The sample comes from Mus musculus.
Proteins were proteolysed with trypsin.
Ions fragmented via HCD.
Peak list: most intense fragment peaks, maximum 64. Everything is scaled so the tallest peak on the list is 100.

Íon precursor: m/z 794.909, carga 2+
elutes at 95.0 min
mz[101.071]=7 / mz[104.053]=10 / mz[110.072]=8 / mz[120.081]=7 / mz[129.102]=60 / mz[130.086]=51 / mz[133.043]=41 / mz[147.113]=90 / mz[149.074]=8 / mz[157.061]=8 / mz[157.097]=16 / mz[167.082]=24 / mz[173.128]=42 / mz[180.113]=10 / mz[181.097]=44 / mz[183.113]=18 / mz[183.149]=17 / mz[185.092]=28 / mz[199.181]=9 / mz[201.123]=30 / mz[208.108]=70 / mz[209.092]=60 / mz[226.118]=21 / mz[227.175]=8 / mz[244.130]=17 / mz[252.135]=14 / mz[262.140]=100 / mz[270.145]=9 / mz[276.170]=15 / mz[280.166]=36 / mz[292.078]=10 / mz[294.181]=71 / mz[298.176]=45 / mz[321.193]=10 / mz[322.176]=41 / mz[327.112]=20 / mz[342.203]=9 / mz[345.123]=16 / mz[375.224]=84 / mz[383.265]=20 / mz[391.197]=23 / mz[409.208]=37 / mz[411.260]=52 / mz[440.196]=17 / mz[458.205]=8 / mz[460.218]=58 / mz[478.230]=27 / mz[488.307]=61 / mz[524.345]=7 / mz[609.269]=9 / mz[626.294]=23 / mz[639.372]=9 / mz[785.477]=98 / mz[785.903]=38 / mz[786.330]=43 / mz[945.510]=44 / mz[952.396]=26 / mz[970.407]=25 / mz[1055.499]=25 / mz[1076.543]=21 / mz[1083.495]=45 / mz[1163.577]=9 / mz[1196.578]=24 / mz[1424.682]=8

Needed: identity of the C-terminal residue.
Lysine, symbol K.

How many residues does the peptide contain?
Residues: 14.

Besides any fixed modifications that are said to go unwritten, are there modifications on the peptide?
Yes. What should be reported: carbamidomethylation on C7.

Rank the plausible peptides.
QPLSSMC[+57.0215]PSIILDK (prob. 99%)

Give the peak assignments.
mz,ion
262.14,y2
785.48,y7
147.11,y1
375.22,y3
208.11,b2-H2O
488.31,y4
129.10,y1-H2O
209.09,b2-NH3
411.26,int. PSII
130.09,y1-NH3
1083.50,b10-H2O
298.18,int. PLS
945.51,y8
786.33,b7-H2O
173.13,int. LS-CO
322.18,b3-NH3
133.04,imm(C(cam))
785.90,prec-H2O²⁺
409.21,b4-NH3
280.17,int. PLS-H2O
201.12,int. LS
185.09,int. PS
970.41,b9-H2O
167.08,int. PS-H2O
1196.58,b11-H2O
626.29,b6-H2O
1076.54,y9
226.12,b2
327.11,int. C[+57.0215]PS-H2O
183.11,int. LS-H2O
244.13,y2-H2O
345.12,int. C[+57.0215]PS
157.10,int. PS-CO
292.08,int. MC[+57.0215]
321.19,b3-H2O
104.05,imm(M)
1163.58,y10
342.20,int. ILD
199.18,int. II-CO
639.37,int. PSIILD
1424.68,b13-H2O
458.21,int. C[+57.0215]PSI
227.18,int. II
524.35,int. PSIIL
101.07,a1

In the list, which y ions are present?
y1, y2, y3, y4, y7, y8, y9 and y10.

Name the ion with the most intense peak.
m/z 262.140 is due to y2, that is, the last 2 residues (DK), charge 1+.

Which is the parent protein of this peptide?
Glutathione hydrolase 1 proenzyme (Ggt1, Q60928), residues 447 to 460.